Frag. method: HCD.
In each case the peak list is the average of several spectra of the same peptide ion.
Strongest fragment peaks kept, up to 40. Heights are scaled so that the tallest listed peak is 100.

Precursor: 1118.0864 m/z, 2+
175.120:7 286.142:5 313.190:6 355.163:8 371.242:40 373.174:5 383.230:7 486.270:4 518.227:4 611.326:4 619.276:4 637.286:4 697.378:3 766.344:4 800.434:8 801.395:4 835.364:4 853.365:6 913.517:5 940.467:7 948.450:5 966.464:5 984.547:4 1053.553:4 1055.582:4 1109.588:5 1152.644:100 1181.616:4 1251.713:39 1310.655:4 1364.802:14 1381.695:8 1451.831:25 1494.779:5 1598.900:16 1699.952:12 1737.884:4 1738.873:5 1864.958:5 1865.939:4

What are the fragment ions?
| m/z | ion |
|---|---|
| 175.120 | y1 |
| 286.142 | b3 |
| 313.190 | int(AALG) |
| 355.163 | b4-H2O |
| 371.242 | y3 |
| 373.174 | b4 |
| 486.270 | y4 |
| 518.227 | b5-H2O |
| 619.276 | b6-H2O |
| 637.286 | b6 |
| 766.344 | b7-H2O |
| 800.434 | y7 |
| 913.517 | y8 |
| 966.464 | b9-H2O |
| 984.547 | y9 |
| 1055.582 | y10 |
| 1109.588 | precursor-NH3++ |
| 1152.644 | y11 |
| 1251.713 | y12 |
| 1364.802 | y13 |
| 1451.831 | y14 |
| 1598.900 | y15 |
| 1699.952 | y16 |
| 1864.958 | b18 |
| 1865.939 | b18 isotope |

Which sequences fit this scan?
- DGISYTFSIVPAALGKEDPVR - secure, 99%

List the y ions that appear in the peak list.
y1, y3, y4, y7, y8, y9, y10, y11, y12, y13, y14, y15 and y16.

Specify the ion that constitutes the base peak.
It is y11 at m/z 1152.644: the last 11 residues (PAALGKEDPVR), charge 1+.